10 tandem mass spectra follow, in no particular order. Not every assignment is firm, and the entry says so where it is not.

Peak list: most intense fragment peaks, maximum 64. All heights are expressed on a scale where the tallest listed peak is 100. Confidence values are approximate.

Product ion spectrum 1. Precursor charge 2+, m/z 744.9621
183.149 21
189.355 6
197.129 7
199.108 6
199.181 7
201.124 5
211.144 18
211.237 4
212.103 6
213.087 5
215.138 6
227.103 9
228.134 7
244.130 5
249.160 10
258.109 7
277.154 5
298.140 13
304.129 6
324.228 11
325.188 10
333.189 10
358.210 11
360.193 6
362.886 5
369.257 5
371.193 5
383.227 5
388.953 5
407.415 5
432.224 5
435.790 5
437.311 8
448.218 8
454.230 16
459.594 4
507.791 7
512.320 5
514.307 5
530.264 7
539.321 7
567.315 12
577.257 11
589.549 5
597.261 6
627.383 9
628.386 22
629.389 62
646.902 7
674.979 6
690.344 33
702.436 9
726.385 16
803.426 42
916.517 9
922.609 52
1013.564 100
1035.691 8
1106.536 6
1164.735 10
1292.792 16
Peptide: PVQELPLLLKPNK
Estimated confidence: moderate
Alternatives: none
Interpreted peaks:
197.129: b2
244.130: y2-NH3
324.228: LPL internal
325.188: b3
358.210: y3
371.193: QEL internal
437.311: LPLL internal
454.230: b4
539.321: a5
567.315: b5
646.902: y11++
922.609: y8
1035.691: y9
1164.735: y10
1292.792: y11

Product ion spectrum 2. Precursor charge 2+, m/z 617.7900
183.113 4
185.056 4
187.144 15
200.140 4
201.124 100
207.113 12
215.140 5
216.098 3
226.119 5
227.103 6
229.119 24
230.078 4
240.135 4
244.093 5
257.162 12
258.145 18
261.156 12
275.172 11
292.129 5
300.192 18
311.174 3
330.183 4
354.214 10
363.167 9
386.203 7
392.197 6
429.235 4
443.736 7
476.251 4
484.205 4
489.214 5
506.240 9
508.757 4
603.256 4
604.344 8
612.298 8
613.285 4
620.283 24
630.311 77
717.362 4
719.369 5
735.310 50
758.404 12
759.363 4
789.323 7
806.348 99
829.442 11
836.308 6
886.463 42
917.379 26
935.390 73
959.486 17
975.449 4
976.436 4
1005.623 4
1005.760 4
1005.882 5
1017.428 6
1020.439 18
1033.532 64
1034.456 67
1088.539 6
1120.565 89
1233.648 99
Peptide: SIVEAN[+0.9840]NNMNK
Estimated confidence: very strong
Alternatives: none
Theoretical neutral mass: 1233.5660 Da
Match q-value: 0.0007
Protein's organism: Saccharomyces cerevisiae
Interpreted peaks:
183.113: b2-H2O
201.124: b2
229.119: VE internal
230.078: N[+0.9840]N internal
261.156: y2
300.192: b3
392.197: y3
429.235: b4
489.214: y4-NH3
506.240: y4
603.256: y5-NH3
620.283: y5
735.310: y6
789.323: y7-NH3
806.348: y7
917.379: y8-H2O
935.390: y8
1017.428: y9-NH3
1034.456: y9

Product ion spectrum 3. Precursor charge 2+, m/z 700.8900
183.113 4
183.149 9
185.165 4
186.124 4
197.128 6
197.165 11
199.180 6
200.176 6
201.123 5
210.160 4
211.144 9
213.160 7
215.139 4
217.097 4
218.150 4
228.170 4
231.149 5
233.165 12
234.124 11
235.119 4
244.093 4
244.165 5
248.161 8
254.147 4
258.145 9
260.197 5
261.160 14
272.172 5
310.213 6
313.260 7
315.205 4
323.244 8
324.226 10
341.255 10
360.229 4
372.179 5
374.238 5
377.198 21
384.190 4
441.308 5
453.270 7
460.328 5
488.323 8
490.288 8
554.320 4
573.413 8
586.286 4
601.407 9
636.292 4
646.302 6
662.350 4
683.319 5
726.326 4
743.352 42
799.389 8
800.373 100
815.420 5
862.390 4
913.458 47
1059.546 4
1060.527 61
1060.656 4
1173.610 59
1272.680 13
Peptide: KVIFIGPPGN[+0.9840]AMR
Estimated confidence: strong
Alternatives: none
Theoretical neutral mass: 1399.7646 Da
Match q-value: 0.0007
Protein's organism: Saccharomyces cerevisiae
Interpreted peaks:
185.165: VI-CO internal
200.176: a2
210.160: b2-H2O
211.144: b2-NH3
213.160: VI internal
228.170: b2
233.165: IF-CO internal
244.093: GN[+0.9840]A internal
261.160: IF internal
313.260: a3
323.244: b3-H2O
324.226: b3-NH3
341.255: b3
360.229: VIF internal
372.179: y7++
377.198: y3
460.328: a4
488.323: b4
573.413: a5
601.407: b5
646.302: y6
726.326: y7-NH3
743.352: y7
800.373: y8
913.458: y9
1060.527: y10
1173.610: y11
1272.680: y12

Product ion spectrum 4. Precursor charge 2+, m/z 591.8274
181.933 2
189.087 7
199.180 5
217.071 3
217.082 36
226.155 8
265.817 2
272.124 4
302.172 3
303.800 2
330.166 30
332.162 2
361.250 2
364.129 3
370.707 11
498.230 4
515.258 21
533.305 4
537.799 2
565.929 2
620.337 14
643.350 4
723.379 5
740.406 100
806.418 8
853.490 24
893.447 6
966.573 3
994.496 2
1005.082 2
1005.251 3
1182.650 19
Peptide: SEILPKPNER
Estimated confidence: very strong
Alternatives: none
Theoretical neutral mass: 1181.6404 Da
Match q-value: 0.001
Protein's organism: Saccharomyces cerevisiae
Interpreted peaks:
189.087: a2
217.082: b2
226.155: PK internal
302.172: a3
330.166: b3
370.707: y6++
498.230: y4-NH3
515.258: y4
643.350: y5
723.379: y6-NH3
740.406: y6
853.490: y7
966.573: y8
1182.650: p

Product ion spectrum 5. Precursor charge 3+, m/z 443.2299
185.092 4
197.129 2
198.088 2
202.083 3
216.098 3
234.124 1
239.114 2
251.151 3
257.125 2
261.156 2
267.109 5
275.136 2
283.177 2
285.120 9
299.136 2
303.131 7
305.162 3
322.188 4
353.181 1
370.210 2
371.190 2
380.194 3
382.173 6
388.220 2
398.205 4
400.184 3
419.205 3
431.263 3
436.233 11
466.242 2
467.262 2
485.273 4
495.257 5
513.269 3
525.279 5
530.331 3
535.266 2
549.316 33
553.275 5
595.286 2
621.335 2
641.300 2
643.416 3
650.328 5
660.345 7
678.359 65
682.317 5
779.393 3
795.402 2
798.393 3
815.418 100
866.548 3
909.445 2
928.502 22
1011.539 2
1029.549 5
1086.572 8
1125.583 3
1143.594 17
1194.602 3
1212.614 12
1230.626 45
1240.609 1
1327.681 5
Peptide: PSGGTLHELNFR
Estimated confidence: very strong
Alternatives: none
Theoretical neutral mass: 1326.6680 Da
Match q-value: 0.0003
Protein's organism: Saccharomyces cerevisiae
Interpreted peaks:
185.092: b2
198.088: GGT-H2O internal
202.083: SGG internal
216.098: GGT internal
239.114: HE-CO internal
251.151: LH internal
267.109: HE internal
299.136: b4
303.131: SGGT internal
305.162: y2-NH3
322.188: y2
380.194: LHE internal
382.173: b5-H2O
400.184: b5
419.205: y3-NH3
436.233: y3
485.273: a6
495.257: b6-H2O
513.269: b6
549.316: y4
650.328: b7
660.345: y5-H2O
678.359: y5
798.393: y6-NH3
815.418: y6
928.502: y7
1011.539: y8-H2O
1029.549: y8
1086.572: y9
1125.583: y10-H2O
1143.594: y10
1212.614: y11-H2O
1230.626: y11
1327.681: p

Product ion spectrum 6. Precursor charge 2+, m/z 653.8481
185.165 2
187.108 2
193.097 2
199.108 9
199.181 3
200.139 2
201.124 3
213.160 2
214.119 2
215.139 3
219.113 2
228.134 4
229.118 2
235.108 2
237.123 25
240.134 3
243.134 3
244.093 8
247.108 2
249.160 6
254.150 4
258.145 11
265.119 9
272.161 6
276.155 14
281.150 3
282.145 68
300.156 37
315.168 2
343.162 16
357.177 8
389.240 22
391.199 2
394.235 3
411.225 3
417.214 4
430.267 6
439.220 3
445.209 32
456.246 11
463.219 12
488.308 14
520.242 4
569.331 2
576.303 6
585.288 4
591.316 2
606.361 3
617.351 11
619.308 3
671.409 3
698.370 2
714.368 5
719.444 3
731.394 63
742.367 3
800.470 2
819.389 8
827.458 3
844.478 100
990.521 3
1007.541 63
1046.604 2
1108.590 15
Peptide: [+27.9949]-GITYLNEVLEK
Estimated confidence: strong
Alternatives: none
Theoretical neutral mass: 1305.6816 Da
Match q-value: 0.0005
Protein's organism: Saccharomyces cerevisiae
Interpreted peaks:
185.165: VL-CO internal
199.108: b2
200.139: LN-CO internal
201.124: EV-CO internal
213.160: VL internal
215.139: IT internal
228.134: LN internal
229.118: EV internal
237.123: TY-CO internal
243.134: LE internal
244.093: NE internal
247.108: TY-H2O internal
258.145: y2-H2O
265.119: TY internal
272.161: a3
276.155: y2
282.145: b3-H2O
300.156: b3
343.162: NEV internal
357.177: LNE internal
389.240: y3
391.199: YLN internal
445.209: b4-H2O
456.246: LNEV internal
463.219: b4
488.308: y4
520.242: YLNE internal
576.303: b5
617.351: y5
714.368: y6-NH3
731.394: y6
819.389: b7
827.458: y7-NH3
844.478: y7
990.521: y8-NH3
1007.541: y8
1108.590: y9

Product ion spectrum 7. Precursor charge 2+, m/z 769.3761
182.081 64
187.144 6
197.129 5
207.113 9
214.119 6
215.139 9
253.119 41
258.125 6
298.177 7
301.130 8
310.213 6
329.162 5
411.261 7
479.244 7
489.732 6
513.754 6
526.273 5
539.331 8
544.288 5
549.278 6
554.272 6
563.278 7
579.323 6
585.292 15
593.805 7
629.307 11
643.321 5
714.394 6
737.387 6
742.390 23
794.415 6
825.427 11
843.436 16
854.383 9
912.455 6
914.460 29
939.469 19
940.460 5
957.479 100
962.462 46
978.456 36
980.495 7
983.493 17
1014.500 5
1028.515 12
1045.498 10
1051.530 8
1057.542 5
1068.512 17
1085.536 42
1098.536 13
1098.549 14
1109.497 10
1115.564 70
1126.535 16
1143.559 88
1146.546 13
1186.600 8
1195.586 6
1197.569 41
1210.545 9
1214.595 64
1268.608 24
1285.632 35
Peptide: YGITHGLTNWAAAY
Estimated confidence: very strong
Alternatives: none
Theoretical neutral mass: 1536.7361 Da
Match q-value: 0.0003
Protein's organism: Saccharomyces cerevisiae
Interpreted peaks:
182.081: y1
187.144: IT-CO internal
197.129: IT-H2O internal
214.119: AAA internal
215.139: IT internal
253.119: y2
258.125: WA internal
301.130: NW internal
329.162: WAA internal
479.244: b9++
554.272: b5-H2O
563.278: b10-H2O++
629.307: b6
643.321: b12++
714.394: a7
742.390: b7
825.427: b8-H2O
843.436: b8
939.469: b9-H2O
940.460: b9-NH3
957.479: b9
1115.564: a10
1126.535: b10-NH3
1143.559: b10
1186.600: a11
1197.569: b11-NH3
1214.595: b11
1268.608: b12-NH3
1285.632: b12

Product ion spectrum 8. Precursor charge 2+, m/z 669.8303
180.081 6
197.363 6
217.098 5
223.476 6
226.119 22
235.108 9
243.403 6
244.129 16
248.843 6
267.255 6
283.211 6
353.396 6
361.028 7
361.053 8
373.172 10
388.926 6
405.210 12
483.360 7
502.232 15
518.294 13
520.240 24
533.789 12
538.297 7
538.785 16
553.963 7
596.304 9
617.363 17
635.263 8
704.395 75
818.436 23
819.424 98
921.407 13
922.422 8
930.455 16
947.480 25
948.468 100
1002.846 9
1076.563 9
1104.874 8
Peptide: FDKEN[+0.9840]SVLTER
Estimated confidence: very strong
Alternatives: none
Theoretical neutral mass: 1337.6463 Da
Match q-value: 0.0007
Protein's organism: Saccharomyces cerevisiae
Interpreted peaks:
235.108: a2
244.129: DK internal
373.172: DKE internal
405.210: y3
502.232: b4-H2O
518.294: y4
520.240: b4
538.785: y9++
596.304: y10++
617.363: y5
635.263: b5
704.395: y6
819.424: y7
930.455: y8-H2O
948.468: y8
1076.563: y9

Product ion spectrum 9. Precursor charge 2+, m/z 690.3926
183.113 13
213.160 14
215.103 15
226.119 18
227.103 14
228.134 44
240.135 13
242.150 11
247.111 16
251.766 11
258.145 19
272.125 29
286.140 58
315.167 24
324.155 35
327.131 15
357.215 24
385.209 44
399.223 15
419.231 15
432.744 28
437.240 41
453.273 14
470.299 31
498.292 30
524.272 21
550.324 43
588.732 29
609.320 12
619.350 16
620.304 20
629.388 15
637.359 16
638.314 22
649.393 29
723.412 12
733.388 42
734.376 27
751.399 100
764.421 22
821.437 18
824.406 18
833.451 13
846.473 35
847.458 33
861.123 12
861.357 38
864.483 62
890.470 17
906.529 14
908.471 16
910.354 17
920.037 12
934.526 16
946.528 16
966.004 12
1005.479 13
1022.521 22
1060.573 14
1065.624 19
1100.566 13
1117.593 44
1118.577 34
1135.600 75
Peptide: LNSPPEILVDGIL
Estimated confidence: very strong
Alternatives: none
Theoretical neutral mass: 1378.7708 Da
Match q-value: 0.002
Protein's organism: Saccharomyces cerevisiae
Interpreted peaks:
213.160: LV internal
215.103: VD internal
227.103: PE internal
228.134: b2
272.125: VDG internal
286.140: DGI internal
315.167: b3
324.155: PPE internal
385.209: LVDG internal
399.223: y4-H2O
437.240: PPEI internal
453.273: PEIL internal
498.292: y5-H2O
550.324: PPEIL internal
620.304: b6-H2O
629.388: y6
638.314: b6
649.393: PPEILV internal
733.388: b7-H2O
734.376: b7-NH3
751.399: b7
846.473: b8-H2O
847.458: b8-NH3
864.483: b8
946.528: b9-NH3
1060.573: b10-H2O
1065.624: y10
1117.593: b11-H2O
1118.577: b11-NH3
1135.600: b11

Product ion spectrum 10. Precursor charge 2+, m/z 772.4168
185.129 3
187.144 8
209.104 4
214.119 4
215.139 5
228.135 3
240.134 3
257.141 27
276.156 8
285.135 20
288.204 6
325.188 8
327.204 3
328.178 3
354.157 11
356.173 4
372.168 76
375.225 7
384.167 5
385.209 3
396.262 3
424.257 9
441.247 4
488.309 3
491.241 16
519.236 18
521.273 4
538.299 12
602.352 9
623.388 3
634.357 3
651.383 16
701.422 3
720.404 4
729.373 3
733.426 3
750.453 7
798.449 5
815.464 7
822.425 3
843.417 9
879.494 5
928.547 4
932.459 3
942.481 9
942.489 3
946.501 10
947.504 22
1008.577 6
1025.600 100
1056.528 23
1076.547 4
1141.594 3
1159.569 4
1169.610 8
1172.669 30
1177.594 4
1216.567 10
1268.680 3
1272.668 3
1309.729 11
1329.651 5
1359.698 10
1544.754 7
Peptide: YAHFPINVNIVEK
Estimated confidence: very strong
Alternatives: none
Theoretical neutral mass: 1542.8195 Da
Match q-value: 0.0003
Interpreted peaks:
209.104: AH internal
214.119: NV internal
228.135: IN internal
257.141: HF-CO internal
276.156: y2
285.135: HF internal
325.188: PIN internal
327.204: INV internal
354.157: b3-H2O
356.173: AHF internal
372.168: b3
375.225: y3
424.257: PINV internal
441.247: INVN internal
488.309: y4
491.241: a4
519.236: b4
538.299: PINVN internal
602.352: y5
651.383: PINVNI internal
701.422: y6
729.373: b6
815.464: y7
843.417: b7
928.547: y8
942.481: b8
1008.577: y9-NH3
1025.600: y9
1056.528: b9
1169.610: b10
1172.669: y10
1268.680: b11
1309.729: y11

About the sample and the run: The sample is from Saccharomyces cerevisiae. Proteins were subjected to digestion with trypsin. Which instrument? Orbitrap Fusion Lumos. These are deconvoluted peaks, so an ion of higher charge, the precursor included, can appear at its 1+ m/z.